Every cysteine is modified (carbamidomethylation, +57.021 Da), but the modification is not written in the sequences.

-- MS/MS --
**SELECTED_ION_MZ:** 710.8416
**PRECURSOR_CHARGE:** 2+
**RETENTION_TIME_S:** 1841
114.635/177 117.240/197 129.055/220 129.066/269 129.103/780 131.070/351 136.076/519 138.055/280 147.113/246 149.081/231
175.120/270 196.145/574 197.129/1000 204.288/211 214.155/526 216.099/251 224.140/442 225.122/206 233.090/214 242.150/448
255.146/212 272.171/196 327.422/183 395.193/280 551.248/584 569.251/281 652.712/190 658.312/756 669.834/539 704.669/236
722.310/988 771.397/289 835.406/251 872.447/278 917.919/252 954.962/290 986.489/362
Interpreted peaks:
  175.120 y1
  272.171 y2
  722.310 y6
  835.406 y7
  242.150 b2
  255.146 y2-NH3
  658.312 y6-CH4SO
  771.397 y7-CH4SO
  872.447 y8-CH4SO
  986.489 y9-CH4SO
  224.140 b2-H2O
  225.122 b2-NH3
  569.251 b5-NH3
  214.155 a2
Best match: QLENTISEM(ox)SPR (prob. 0.90)
Monoisotopic mass: 1419.6664 Da
Precursor error: +1.6 ppm
Cleavages seen: 5 of 11
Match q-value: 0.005
Order not fixed by the main ion series: Q1-L2, E3-T5, S7-S10

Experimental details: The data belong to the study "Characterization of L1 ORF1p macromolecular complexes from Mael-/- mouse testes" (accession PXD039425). The specimen is from Mus musculus. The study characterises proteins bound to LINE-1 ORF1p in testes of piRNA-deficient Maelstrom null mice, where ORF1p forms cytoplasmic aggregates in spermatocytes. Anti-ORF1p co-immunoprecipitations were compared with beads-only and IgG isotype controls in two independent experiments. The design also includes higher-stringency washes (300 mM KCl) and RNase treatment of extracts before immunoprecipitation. Experimental condition: strain: C57BL/6; material: testis extract; genotype: Mael knockout; time: 3 months of age; treatment: anti-ORF1p immunoprecipitation; extract: 300 mM KCl wash; rnase treatment: none. The proteins underwent trypsin digestion. The instrument was Q Exactive, and the fragmentation method was HCD.